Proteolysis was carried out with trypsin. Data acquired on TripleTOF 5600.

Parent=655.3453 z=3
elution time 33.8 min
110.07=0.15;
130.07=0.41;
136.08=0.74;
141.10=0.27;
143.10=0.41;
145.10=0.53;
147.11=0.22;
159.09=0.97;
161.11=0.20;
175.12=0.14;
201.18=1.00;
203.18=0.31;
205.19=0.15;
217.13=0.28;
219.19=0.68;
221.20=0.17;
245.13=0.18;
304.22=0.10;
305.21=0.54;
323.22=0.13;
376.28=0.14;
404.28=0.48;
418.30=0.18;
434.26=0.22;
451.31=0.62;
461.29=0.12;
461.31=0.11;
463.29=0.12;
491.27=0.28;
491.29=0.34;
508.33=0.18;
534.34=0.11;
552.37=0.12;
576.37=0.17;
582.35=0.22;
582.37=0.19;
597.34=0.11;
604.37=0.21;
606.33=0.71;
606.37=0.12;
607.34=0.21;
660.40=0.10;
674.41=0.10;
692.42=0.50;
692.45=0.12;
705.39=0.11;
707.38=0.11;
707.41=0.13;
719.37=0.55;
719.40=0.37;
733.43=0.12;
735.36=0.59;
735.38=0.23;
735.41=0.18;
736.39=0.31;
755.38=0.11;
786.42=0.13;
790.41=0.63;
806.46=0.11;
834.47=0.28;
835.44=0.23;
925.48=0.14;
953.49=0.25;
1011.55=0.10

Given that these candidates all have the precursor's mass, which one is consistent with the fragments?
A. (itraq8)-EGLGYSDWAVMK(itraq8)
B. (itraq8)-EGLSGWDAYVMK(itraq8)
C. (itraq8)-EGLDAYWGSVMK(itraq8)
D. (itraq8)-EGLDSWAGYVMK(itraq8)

Choice C ((itraq8)-EGLDAYWGSVMK(itraq8)). A count of matched b and y ions gives 4 for A, 4 for B, 8 for C and 5 for D.

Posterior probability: 99%
Fragment ions:
m/z 451.31: y1
m/z 1011.55: y6
m/z 434.26: b1
m/z 491.27: b2
m/z 604.37: b3
m/z 719.40: b4
m/z 790.41: b5
m/z 953.49: b6
m/z 463.29: a2
m/z 576.37: a3
m/z 136.08: immonium Y
m/z 159.09: immonium W
m/z 305.21: intact tag